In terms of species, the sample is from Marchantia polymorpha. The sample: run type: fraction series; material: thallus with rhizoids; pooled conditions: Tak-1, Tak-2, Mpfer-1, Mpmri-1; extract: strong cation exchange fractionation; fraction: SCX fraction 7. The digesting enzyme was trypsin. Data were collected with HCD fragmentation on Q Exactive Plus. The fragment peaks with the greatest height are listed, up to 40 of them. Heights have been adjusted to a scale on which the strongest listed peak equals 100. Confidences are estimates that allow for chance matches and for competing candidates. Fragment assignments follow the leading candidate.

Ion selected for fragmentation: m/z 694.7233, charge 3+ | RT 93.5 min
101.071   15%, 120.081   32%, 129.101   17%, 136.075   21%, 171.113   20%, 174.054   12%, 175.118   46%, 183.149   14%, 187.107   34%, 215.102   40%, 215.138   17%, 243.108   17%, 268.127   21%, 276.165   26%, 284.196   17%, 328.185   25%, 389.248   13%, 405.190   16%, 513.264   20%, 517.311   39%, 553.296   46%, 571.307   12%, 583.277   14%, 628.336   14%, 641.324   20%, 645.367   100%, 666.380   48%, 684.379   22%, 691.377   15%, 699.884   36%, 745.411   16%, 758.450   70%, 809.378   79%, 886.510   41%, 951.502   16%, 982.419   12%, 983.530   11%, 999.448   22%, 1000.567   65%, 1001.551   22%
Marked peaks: 101.071 = Imm-Q; 171.113 = b2; 175.118 = y1; 215.138 = int(TI); 243.108 = int(NQ); 276.165 = y2; 284.196 = b3; 389.248 = y3; 513.264 = int(PSTIN); 517.311 = y4; 553.296 = b6-H2O; 571.307 = b6; 628.336 = y5-NH3; 641.324 = int(PSTINQ); 645.367 = y5; 666.380 = b7-H2O; 691.377 = y12-NH3^2; 699.884 = y12^2; 758.450 = y6; 886.510 = y7; 951.502 = b10-H2O; 983.530 = y8-NH3
Proposed peptide: LGLEGTIPSTINQLQQLTR (confidence 99%)
Modifications: none | Chemical formula: C90H156N26O30 | Monoisotopic mass: 2081.1481 Da | Error: +0.0 ppm